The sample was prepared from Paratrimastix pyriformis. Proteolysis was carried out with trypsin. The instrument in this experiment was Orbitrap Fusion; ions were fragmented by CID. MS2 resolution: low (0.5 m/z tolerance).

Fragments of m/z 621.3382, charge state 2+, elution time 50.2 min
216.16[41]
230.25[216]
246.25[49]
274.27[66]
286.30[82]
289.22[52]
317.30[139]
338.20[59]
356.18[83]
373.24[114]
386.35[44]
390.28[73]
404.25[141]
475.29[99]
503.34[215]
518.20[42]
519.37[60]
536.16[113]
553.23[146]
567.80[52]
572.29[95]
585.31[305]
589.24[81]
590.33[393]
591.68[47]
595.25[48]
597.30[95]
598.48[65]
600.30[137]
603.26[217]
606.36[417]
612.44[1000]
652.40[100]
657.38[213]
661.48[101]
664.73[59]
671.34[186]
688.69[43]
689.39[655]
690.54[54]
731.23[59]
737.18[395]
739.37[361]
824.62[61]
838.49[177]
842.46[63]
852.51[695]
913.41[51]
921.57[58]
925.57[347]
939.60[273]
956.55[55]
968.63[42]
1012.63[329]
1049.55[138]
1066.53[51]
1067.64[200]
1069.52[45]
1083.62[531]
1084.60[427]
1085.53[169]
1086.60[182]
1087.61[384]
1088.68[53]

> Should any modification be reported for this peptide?
Yes, report a TMT 6/10/11-plex tag on the N-terminus.

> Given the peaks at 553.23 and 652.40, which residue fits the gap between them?
The spacing of 99.17 matches valine (V), whose residue mass is 99.07.

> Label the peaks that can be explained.
  390.28 y3
  553.23 y4
  652.40 y5
  739.37 y6
  838.49 y7
  925.57 y8
  317.30 b1
  404.25 b2
  503.34 b3
  590.33 b4
  689.39 b5
  852.51 b6
  939.60 b7
  1067.64 b8
  373.24 y3-NH3
  386.35 b2-H2O
  572.29 b4-H2O
  671.34 b5-H2O
  921.57 b7-H2O
  1049.55 b8-H2O
  289.22 a1
  475.29 a3
  661.48 a5
  612.44 prec-H2O^2
  690.54 b5 13C

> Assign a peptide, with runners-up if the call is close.
[TMT6plex]-SSVSVYSQR
Chance of being right: 0.99
Competing matches: none